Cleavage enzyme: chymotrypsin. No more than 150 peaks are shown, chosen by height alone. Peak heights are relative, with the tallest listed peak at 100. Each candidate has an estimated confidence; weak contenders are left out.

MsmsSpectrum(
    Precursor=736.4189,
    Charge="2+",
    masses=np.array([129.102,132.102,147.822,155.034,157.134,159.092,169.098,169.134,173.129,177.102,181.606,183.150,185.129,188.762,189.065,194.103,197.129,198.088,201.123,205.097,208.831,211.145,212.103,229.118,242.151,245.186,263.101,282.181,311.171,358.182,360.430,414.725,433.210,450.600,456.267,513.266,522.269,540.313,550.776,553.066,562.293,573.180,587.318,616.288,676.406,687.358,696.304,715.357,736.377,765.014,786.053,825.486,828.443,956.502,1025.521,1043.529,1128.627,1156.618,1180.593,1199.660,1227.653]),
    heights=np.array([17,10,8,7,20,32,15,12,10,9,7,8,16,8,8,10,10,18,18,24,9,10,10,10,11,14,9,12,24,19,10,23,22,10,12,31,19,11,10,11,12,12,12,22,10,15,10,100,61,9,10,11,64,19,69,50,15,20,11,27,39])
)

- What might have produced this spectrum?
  {"RVDNMVIQSIALL": 0.99}

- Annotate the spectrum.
  b6: 715.357
b9-H2O: 1025.521
b7: 828.443
b9: 1043.529
b11: 1227.653
b9-H2O(2+): 513.266
a11: 1199.660
b7(2+): 414.725
b5: 616.288
int. IA-CO: 157.134
b10: 1156.618
b8: 956.502
b6(2+): 358.182
b9(2+): 522.269
int. SI: 201.123
int. IA: 185.129
a6: 687.358
a10: 1128.627
y2: 245.186
int. IQ: 242.151
int. SI-CO: 173.129
y1: 132.102

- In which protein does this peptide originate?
  Nucleolar protein 56 (nol-56, Q21276), residues 166 to 178.

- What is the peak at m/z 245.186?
  m/z 245.186 is assigned as y2, that is, the last 2 residues (LL), charge 1+.

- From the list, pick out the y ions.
  y1 and y2.

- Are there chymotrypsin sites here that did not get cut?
  Missed cleavages: 1; C-terminal to L12.